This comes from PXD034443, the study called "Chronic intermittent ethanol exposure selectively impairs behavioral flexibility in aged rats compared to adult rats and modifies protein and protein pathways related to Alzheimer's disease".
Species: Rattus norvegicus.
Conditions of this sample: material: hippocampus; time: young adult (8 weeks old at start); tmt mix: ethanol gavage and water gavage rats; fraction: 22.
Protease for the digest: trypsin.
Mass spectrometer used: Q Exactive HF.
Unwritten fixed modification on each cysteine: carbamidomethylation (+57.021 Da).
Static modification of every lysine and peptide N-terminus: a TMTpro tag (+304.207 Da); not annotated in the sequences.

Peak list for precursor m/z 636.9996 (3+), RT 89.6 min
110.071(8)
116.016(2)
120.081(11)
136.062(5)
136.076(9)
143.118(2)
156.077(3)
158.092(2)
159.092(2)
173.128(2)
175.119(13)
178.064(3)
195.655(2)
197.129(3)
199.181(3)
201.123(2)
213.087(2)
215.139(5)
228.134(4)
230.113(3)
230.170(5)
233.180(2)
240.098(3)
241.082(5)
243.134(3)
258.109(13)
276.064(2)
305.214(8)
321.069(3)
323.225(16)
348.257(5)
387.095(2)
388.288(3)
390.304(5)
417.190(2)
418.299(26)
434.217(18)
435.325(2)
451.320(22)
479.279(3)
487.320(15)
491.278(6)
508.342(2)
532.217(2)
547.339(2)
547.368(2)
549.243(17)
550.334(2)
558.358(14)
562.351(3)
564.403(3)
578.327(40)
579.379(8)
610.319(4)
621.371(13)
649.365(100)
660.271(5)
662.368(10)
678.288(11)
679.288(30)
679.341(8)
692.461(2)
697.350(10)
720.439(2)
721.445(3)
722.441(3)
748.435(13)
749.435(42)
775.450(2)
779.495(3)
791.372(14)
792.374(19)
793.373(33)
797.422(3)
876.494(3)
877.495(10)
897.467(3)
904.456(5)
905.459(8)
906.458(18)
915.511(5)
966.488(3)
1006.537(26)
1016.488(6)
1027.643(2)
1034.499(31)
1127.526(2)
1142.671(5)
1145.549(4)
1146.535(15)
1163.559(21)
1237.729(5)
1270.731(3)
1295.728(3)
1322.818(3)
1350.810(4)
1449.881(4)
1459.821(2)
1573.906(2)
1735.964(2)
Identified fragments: y1 at 175.119, y3 at 434.217, y4 at 549.243, y5 at 678.288, y6 at 791.372, y7 at 904.456, b1 at 418.299, b2 at 578.327, b3 at 649.365, b4 at 748.435, b5 at 876.494, y1-NH3 at 158.092, y3-NH3 at 417.190, y4-NH3 at 532.217, y5-H2O at 660.271, a1 at 390.304, a2 at 550.334, a3 at 621.371, a4 at 720.439, cleaved tag at 305.214
Top candidate: ICAVQEIIEDCVR
Reliability: 99%
Formula: C74[13C]7H138N20[15N]2O26S2
Mass error: +0.0 ppm
Bond coverage: 11 of 12
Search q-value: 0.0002
Protein match: BAG family molecular chaperone regulator 5 (Bag5, Q5QJC9)
Residues: 156-168
Order not shown by the fragments: C11-V12